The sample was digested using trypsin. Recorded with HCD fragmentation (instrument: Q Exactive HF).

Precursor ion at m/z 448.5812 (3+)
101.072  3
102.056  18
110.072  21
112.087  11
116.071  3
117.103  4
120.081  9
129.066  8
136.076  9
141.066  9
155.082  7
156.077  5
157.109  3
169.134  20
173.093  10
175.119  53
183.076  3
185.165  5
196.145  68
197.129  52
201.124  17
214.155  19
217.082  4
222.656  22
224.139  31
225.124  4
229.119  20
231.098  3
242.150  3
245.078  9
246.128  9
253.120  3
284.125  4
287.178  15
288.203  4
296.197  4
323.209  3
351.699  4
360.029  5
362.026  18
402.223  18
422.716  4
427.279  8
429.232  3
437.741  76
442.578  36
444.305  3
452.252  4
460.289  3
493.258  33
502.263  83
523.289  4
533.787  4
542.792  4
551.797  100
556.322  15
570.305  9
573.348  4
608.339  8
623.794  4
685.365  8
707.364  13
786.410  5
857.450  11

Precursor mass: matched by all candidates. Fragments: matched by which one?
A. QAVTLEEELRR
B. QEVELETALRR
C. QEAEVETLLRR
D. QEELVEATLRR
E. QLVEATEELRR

The answer is QLVEATEELRR, option E.

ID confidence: 99%
What each peak is:
- 175.119: y1
- 444.305: y3
- 222.656: y3 2+
- 573.348: y4
- 287.178: y4 2+
- 351.699: y5 2+
- 402.223: y6 2+
- 437.741: y7 2+
- 502.263: y8 2+
- 551.797: y9 2+
- 608.339: y10 2+
- 242.150: b2
- 157.109: y1-H2O
- 427.279: y3-NH3
- 556.322: y4-NH3
- 685.365: y5-NH3
- 786.410: y6-NH3
- 857.450: y7-NH3
- 429.232: y7-NH3 2+
- 493.258: y8-H2O 2+
- 542.792: y9-H2O 2+
- 224.139: b2-H2O
- 225.124: b2-NH3
- 323.209: b3-H2O
- 452.252: b4-H2O
- 523.289: b5-H2O
- 101.072: a1
- 214.155: a2
- 442.578: parent-H2O 3+
- 155.082: internal-AT-H2O
- 173.093: internal-AT
- 201.124: internal-VE-CO
- 229.119: internal-VE
- 231.098: internal-TE
- 102.056: imm E
- 112.087: imm R-NH3